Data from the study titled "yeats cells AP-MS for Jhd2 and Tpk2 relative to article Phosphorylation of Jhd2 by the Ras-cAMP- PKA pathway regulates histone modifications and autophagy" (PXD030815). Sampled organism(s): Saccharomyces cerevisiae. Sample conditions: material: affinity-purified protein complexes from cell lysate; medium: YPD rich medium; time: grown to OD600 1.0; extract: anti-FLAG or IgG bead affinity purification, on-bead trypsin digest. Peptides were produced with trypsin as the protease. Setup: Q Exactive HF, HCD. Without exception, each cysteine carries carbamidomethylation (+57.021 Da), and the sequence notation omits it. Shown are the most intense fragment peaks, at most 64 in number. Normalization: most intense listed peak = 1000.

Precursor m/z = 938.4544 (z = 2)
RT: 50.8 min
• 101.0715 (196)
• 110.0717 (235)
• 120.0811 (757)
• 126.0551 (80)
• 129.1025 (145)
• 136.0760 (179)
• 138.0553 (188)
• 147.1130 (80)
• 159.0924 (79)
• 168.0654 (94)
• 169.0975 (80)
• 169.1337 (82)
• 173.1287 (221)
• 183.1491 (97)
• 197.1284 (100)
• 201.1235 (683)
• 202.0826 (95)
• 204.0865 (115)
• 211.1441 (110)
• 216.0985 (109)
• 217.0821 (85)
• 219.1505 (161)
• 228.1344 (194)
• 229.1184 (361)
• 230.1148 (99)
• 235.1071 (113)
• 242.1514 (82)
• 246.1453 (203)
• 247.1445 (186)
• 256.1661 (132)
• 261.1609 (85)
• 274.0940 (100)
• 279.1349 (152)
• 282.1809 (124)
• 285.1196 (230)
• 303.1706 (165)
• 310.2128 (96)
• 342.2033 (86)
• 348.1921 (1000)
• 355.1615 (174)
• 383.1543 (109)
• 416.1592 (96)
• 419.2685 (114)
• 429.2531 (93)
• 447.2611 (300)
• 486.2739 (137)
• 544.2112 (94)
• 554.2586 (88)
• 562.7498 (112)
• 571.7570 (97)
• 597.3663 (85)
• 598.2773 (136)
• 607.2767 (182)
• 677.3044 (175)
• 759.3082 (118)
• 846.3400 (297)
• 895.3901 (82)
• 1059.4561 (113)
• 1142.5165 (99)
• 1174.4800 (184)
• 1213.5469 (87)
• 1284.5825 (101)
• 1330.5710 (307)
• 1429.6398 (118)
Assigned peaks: [(285.1196, "y2"), (416.1592, "y3"), (759.3082, "y6"), (846.3400, "y7"), (1059.4561, "y9"), (1174.4800, "y10"), (1330.5710, "y12"), (1429.6398, "y13"), (201.1235, "b2"), (348.1921, "b3"), (447.2611, "b4"), (429.2531, "b4-18"), (173.1287, "a2"), (419.2685, "a4"), (216.0985, "SQ internal"), (219.1505, "FV-28 internal"), (247.1445, "FV internal"), (256.1661, "VVG internal"), (261.1609, "LF internal"), (101.0715, "imm Q"), (110.0717, "imm H"), (120.0811, "imm F")]
ID: SLFVVGVDNVSSQQMHE, 90%
Explained intensity: 53% | Cleavages seen: 10 of 16 | Species: Saccharomyces cerevisiae | Measured neutral mass: 1874.894 Da | Termini: one end was not made by the enzyme | Order not shown by the fragments: S1-L2, G6-V7, N9-V10, S12-Q14, H16-E17